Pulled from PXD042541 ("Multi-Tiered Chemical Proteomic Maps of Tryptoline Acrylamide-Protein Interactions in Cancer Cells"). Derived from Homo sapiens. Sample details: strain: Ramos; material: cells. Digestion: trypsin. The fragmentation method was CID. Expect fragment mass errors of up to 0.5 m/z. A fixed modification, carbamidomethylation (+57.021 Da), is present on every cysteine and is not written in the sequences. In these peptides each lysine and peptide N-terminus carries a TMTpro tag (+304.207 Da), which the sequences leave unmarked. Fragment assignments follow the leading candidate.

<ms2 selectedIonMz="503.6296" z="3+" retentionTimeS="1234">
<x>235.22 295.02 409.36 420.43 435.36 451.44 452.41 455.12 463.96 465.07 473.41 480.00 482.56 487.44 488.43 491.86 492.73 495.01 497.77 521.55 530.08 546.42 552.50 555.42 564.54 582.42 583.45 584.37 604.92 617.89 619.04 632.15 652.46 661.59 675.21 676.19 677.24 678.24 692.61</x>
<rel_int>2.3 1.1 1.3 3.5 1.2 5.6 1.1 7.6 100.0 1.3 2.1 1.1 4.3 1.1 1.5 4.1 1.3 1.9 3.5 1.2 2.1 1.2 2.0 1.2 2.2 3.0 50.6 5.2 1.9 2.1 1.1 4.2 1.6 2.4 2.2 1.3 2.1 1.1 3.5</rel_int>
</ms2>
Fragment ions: 451.44 y1+ +K; 564.54 y2+ +I; 692.61 y3+ +Q; 463.96 y5++ +PH; 583.45 b2+ +YD; 473.41 b5++ +PHQ; 530.08 b6++ +I; 452.41 y1+ M+1; 584.37 b2+ M+1
Sequences that fit:
1. YDPHQIK	0.95
Error: +1.7 ppm
Explained intensity: 72%
Protein: Protein WWC3 (WWC3, Q9ULE0)
Protein's organism: Homo sapiens
Precursor neutral mass: 1507.867 Da
Stretches of unproven order: Y1-D2, P3-H4